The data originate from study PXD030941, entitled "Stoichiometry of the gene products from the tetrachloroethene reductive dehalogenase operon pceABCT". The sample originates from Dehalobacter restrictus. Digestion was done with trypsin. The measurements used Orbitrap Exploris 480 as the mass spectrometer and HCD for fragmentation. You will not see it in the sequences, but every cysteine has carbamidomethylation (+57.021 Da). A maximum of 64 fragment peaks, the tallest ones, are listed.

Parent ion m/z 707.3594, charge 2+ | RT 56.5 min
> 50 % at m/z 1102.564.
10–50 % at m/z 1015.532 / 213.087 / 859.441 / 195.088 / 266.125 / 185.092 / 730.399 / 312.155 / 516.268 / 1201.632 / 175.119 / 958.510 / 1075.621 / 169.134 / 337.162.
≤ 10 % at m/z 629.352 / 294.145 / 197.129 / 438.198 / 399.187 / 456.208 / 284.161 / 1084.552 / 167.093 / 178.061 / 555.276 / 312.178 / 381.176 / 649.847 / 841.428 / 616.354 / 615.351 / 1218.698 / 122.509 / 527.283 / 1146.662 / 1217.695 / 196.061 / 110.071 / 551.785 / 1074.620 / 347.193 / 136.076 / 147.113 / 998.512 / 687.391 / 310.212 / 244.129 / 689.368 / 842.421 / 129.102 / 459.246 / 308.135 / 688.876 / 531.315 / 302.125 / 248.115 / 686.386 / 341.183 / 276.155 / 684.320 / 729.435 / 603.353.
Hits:
1) DPVSGVETLGFHR (near certain)
Precursor error: -0.4 ppm | Bonds covered: 12 of 12 | From protein: UbiD family decarboxylase (GQ588_10250, A0A857DJ56) | Species: Dehalobacter restrictus
Explained peaks: Imm-H 110.071, internal PV-CO 169.134, y1 175.119, a2 185.092, internal PV 197.129, b2 213.087, internal VSG 244.129, a3 284.161, b3-H2O 294.145, b3 312.155, y2 312.178, internal PVSG 341.183, b4-H2O 381.176, b4 399.187, b5-H2O 438.198, b5 456.208, y3 459.246, y4 516.268, a6 527.283, y10++ 551.785, b6 555.276, y5 629.352, y12++ 649.847, b7 684.320, y6 730.399, y7-H2O 841.428, y7-NH3 842.421, y7 859.441, y8 958.510, y9-NH3 998.512, y9 1015.532, y10 1102.564, y11 1201.632
Probably mixed in: GHAAPVLYAALAEK/2 at m/z 705.89, with y1 147.113, b2 195.088, b3 266.125, y2 276.155, b4 337.162, y3 347.193, y5 531.315, y10 1074.620